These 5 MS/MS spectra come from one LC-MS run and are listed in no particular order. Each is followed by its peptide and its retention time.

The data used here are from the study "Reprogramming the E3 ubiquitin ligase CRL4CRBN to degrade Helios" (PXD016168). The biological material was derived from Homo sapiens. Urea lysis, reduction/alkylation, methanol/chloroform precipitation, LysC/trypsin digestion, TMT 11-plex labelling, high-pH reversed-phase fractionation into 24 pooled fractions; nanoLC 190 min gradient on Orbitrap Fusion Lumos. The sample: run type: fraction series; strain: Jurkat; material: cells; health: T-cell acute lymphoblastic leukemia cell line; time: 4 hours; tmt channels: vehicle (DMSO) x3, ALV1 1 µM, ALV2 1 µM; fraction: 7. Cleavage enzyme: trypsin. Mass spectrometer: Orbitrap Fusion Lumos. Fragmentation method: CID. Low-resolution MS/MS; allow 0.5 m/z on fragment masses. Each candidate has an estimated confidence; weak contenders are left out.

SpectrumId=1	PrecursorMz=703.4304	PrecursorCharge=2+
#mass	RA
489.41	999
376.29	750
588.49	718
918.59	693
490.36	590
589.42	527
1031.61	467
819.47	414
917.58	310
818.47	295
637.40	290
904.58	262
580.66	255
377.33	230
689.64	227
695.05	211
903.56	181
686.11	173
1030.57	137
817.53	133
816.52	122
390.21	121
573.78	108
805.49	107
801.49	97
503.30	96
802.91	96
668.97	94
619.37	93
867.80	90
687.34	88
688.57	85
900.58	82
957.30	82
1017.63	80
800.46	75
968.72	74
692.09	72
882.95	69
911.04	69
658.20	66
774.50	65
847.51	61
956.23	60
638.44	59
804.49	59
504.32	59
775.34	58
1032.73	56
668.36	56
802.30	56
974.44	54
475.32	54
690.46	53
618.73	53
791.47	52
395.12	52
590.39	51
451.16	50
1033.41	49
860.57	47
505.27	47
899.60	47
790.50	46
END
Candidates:
1. LFEISDIVIK[TMT6plex], probability 0.99
Peak identities: 489.41 [y2] | 376.29 [y1] | 588.49 [y3] | 917.58 [b8] | 818.47 [b7] | 377.33 [y1 isotope] | 903.56 [y6] | 1030.57 [b9] | 816.52 [y5] | 390.21 [b3] | 503.30 [b4] | 800.46 [b7-H2O] | 475.32 [a4] | 899.60 [b8-H2O] | 790.50 [a7]
Recorded at 185.6 min

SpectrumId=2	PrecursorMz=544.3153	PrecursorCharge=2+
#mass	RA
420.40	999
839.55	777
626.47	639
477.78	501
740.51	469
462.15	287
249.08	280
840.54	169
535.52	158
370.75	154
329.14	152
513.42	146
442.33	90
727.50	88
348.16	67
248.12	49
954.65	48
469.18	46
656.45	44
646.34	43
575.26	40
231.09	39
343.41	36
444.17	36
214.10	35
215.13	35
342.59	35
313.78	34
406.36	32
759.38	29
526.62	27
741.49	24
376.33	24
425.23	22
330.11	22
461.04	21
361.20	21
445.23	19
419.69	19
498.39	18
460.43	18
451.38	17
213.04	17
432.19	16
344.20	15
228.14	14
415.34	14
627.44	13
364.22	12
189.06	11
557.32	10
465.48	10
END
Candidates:
1. [TMT6plex]-VIAINVDD, probability 0.99
Peak identities: 839.55 [b6] | 626.47 [b4] | 740.51 [b5] | 462.15 [y4] | 249.08 [y2] | 840.54 [b6 isotope] | 535.52 [prec-H2O++] | 329.14 [b1] | 513.42 [b3] | 442.33 [b2] | 348.16 [y3] | 954.65 [b7] | 646.34 [y6] | 575.26 [y5] | 231.09 [y2-H2O] | 444.17 [y4-H2O] | 759.38 [y7] | 627.44 [b4 isotope]
Recorded at 118.0 min

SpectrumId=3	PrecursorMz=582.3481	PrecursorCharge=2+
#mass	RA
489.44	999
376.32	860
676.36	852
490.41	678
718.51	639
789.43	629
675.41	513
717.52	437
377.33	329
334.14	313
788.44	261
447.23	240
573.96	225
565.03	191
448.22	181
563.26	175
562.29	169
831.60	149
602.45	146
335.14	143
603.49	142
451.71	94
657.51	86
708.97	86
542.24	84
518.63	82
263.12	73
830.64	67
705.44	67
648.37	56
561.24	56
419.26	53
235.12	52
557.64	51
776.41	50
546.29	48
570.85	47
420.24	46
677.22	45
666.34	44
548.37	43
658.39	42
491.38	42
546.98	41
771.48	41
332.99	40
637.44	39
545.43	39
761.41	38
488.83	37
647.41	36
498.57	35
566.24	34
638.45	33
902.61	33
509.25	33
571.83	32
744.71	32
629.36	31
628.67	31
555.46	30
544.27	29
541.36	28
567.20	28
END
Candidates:
1. DFAIDIIK[TMT6plex], probability 0.99
Peak identities: 489.44 [y2] | 376.32 [y1] | 675.41 [b6] | 717.52 [y4] | 334.14 [b3] | 788.44 [b7] | 447.23 [b4] | 562.29 [b5] | 602.45 [y3] | 263.12 [b2] | 830.64 [y5] | 419.26 [a4] | 235.12 [a2] | 647.41 [a6] | 544.27 [b5-H2O]
Recorded at 143.8 min

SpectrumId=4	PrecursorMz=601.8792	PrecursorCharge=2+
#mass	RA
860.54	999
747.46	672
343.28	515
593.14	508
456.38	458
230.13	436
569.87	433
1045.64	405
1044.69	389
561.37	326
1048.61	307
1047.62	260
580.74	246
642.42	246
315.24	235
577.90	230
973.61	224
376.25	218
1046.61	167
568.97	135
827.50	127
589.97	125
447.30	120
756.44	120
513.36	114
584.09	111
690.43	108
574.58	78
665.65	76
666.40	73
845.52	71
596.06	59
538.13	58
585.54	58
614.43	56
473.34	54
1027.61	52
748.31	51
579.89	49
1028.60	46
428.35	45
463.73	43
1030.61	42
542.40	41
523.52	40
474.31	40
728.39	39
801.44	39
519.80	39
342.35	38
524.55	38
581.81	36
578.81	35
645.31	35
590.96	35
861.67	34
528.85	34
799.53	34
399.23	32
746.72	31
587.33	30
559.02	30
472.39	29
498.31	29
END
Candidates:
1. [TMT6plex]-ILGENAK[TMT6plex], probability 0.99
Peak identities: 860.54 [y6] | 747.46 [y5] | 343.28 [b1] | 593.14 [prec-H2O++] | 456.38 [b2] | 561.37 [y3] | 642.42 [b4] | 315.24 [a1] | 376.25 [y1] | 827.50 [b6] | 447.30 [y2] | 756.44 [b5] | 513.36 [b3] | 690.43 [y4] | 614.43 [a4] | 748.31 [y5 isotope] | 428.35 [a2] | 861.67 [y6 isotope] | 799.53 [a6]
Recorded at 53.6 min

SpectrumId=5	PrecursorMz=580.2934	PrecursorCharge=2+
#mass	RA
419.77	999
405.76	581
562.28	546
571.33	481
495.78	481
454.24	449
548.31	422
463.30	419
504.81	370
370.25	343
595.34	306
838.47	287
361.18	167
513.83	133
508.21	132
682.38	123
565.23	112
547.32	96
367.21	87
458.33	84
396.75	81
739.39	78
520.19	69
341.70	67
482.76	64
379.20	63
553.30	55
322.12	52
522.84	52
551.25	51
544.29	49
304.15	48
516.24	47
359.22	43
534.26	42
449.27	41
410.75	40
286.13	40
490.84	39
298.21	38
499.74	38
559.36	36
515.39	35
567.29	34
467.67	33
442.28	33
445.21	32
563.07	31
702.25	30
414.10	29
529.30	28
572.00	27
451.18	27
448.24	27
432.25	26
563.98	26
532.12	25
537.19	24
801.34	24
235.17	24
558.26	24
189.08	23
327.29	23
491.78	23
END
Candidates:
1. [TMT6plex]-EVHSGVSTD, probability 0.99
Peak identities: 419.77 [b6++] | 571.33 [prec-H2O++] | 463.30 [b7++] | 370.25 [b5++] | 595.34 [b3] | 838.47 [b6] | 361.18 [b5-H2O++] | 513.83 [b8++] | 682.38 [b4] | 565.23 [y6] | 547.32 [y6-H2O] | 458.33 [b2] | 739.39 [b5] | 322.12 [y3] | 304.15 [y3-H2O] | 359.22 [b1] | 567.29 [a3] | 702.25 [y7] | 801.34 [y8] | 235.17 [y2]
Recorded at 12.0 min